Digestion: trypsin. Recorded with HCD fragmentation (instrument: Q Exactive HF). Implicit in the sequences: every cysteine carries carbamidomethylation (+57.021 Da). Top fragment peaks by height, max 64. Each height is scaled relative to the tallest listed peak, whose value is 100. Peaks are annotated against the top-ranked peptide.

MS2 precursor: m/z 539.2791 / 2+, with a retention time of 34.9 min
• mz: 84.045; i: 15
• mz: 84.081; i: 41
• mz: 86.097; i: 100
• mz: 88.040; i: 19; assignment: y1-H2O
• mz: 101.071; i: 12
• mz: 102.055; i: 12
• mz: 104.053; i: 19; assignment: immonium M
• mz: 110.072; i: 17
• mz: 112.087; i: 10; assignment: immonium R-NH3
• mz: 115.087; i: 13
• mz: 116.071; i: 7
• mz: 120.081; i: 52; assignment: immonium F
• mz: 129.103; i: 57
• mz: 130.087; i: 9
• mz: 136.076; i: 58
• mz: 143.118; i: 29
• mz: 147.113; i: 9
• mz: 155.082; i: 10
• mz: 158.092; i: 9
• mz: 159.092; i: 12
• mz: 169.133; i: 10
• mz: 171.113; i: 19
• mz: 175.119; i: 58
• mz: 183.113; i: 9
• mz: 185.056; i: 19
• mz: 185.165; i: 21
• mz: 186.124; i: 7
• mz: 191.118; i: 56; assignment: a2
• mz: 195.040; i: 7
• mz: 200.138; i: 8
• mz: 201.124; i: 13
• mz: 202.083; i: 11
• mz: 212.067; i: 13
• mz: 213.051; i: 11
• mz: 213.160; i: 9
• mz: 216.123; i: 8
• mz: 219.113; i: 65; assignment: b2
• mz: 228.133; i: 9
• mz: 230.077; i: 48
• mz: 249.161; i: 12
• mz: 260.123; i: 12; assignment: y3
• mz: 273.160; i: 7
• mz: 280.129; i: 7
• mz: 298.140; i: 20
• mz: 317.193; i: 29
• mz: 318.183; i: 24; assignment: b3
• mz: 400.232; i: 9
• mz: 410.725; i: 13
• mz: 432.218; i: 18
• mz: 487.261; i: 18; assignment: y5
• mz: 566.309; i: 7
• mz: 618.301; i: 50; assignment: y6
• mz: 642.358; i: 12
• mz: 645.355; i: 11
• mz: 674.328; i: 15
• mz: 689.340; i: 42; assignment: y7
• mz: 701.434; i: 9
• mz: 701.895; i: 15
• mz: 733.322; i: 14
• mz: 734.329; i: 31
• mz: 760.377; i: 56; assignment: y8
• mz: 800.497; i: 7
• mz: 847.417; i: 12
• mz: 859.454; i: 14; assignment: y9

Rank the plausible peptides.
#1 AFVAAMARPGS [99%]

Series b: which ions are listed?
b2 and b3.

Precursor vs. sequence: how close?
Error in ppm: 0.0 (calculated m/z 539.2791).

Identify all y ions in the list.
y3, y5, y6, y7, y8 and y9.

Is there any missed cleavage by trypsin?
Zero missed sites.